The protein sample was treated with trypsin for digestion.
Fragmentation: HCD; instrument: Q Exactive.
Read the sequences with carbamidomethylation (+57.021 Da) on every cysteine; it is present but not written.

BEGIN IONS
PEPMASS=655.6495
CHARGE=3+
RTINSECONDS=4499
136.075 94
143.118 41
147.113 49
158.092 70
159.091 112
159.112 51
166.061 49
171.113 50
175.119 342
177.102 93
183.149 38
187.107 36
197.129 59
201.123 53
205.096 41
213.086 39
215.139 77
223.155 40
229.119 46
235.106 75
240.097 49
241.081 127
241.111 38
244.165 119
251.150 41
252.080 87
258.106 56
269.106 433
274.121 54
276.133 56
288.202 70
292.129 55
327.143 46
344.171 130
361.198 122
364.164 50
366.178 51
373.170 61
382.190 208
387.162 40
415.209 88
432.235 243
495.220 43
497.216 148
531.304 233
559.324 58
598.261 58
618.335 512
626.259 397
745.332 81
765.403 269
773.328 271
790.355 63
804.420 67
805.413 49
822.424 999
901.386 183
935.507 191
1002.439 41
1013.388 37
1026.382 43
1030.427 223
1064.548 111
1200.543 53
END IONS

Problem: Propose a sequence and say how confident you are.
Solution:
#1 MHIDEFQELGFSVAWR - 99%

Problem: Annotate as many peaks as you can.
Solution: 143.12 is int LG-CO, 158.09 is y1-NH3, 159.09 is immonium W, 159.11 is int SV-CO, 171.11 is int LG, 175.12 is y1, 177.10 is int GF-CO, 187.11 is int SV, 201.12 is int ID-CO, 205.10 is int GF, 223.16 is int HI-CO, 229.12 is int ID, 235.11 is int FS, 240.10 is int QE-H2O, 241.11 is a2, 251.15 is int HI, 258.11 is int QE, 269.11 is b2, 276.13 is int FQ, 292.13 is int GFS, 344.17 is y2-NH3, 361.20 is y2, 366.18 is int HID, 382.19 is b3, 415.21 is y3-NH3, 432.24 is y3, 495.22 is int HIDE, 497.22 is b4, 531.30 is y4, 598.26 is a5, 618.34 is y5, 626.26 is b5, 745.33 is a6, 765.40 is y6, 773.33 is b6, 804.42 is y7-H2O, 822.42 is y7, 901.39 is b7, 935.51 is y8, 1002.44 is a8, 1030.43 is b8, 1064.55 is y9, 1200.54 is b10

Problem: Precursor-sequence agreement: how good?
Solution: From the calculated m/z, 655.6490, an error of +0.8 ppm follows.

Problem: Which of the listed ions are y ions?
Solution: y1, y2, y3, y4, y5, y6, y7, y8 and y9.

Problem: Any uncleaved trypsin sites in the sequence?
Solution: No site was missed.

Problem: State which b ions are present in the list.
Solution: b2, b3, b4, b5, b6, b7, b8 and b10.